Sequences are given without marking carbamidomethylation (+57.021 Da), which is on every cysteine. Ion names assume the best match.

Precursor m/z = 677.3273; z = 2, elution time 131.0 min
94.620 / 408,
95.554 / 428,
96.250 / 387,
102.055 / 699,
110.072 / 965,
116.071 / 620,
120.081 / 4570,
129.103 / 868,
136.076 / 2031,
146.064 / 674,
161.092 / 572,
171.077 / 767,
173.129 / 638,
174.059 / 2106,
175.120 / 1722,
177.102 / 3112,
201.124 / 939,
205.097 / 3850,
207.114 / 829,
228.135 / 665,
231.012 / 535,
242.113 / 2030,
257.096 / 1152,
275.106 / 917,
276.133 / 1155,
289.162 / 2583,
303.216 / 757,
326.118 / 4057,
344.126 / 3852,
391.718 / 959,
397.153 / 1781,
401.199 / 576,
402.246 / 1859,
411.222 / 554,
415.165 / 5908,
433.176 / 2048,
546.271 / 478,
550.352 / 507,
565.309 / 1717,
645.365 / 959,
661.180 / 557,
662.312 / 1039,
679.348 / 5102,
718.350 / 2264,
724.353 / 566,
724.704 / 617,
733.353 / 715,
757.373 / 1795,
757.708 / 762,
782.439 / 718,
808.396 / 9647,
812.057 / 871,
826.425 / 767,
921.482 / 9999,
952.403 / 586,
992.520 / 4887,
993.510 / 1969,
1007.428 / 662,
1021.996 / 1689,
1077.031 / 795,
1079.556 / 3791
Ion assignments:
- y1, 175.120
- y2, 289.162
- y3, 402.246
- y4, 565.309
- y5, 679.348
- y6, 808.396
- y7, 921.482
- y8, 992.520
- y9, 1079.556
- b1, 174.059
- b2, 275.106
- b4, 433.176
- b8, 952.403
- b2-H2O, 257.096
- b3-H2O, 344.126
- b4-H2O, 415.165
- a1, 146.064
- internal IN, 228.135
- imm. E, 102.055
- imm. Y, 136.076
Ranked matches: {"(ac)-MTSALENYINR": 0.99}
Elemental formula: C57H92N16O20S
Matched intensity: 56%
Bonds covered: 10 of 10
From protein: U6 snRNA-associated Sm-like protein LSm8 (LSM8, O95777)
Location: 1-11

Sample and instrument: Taxon: Homo sapiens. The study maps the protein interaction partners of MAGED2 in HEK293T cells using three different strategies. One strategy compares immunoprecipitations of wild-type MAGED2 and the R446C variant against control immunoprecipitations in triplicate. Digested with trypsin. Fragmentation used: HCD.